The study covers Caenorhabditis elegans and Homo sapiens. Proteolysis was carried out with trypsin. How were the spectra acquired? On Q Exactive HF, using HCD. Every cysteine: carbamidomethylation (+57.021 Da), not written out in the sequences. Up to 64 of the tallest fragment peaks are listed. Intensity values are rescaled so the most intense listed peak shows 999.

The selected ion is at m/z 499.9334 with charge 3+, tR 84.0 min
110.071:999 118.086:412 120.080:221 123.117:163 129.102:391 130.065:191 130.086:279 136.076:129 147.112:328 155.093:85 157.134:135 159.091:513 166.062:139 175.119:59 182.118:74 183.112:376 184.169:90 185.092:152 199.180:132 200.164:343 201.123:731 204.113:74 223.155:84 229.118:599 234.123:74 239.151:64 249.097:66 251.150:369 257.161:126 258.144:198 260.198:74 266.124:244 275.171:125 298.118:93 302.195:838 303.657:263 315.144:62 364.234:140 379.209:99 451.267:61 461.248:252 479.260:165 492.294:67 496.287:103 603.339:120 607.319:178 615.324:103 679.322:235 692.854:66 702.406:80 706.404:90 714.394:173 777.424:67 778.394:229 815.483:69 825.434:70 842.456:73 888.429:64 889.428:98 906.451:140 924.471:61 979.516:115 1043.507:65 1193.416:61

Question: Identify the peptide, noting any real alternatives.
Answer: LDILHQVAM(ox)WQK (0.99)

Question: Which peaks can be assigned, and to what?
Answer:
immonium H: 110.071
y1-H2O: 129.102
y1-NH3: 130.086
y1: 147.112
immonium W: 159.091
a2: 201.123
internal LH-CO: 223.155
b2: 229.118
internal LH: 251.150
y2-H2O: 257.161
y2-NH3: 258.144
internal HQ: 266.124
y2: 275.171
internal WQ: 315.144
internal ILH: 364.234
internal LHQ: 379.209
y3: 461.248
internal DILH: 479.260
internal ILHQ: 492.294
y5-CH4SO: 615.324
y5: 679.322
y11^2+: 692.854
y6-CH4SO: 714.394
y6: 778.394
y7-CH4SO: 842.456
y7-NH3: 889.428
y7: 906.451
y8: 1043.507

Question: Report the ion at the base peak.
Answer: What appears at m/z 110.071 is immonium H, namely the immonium ion of histidine.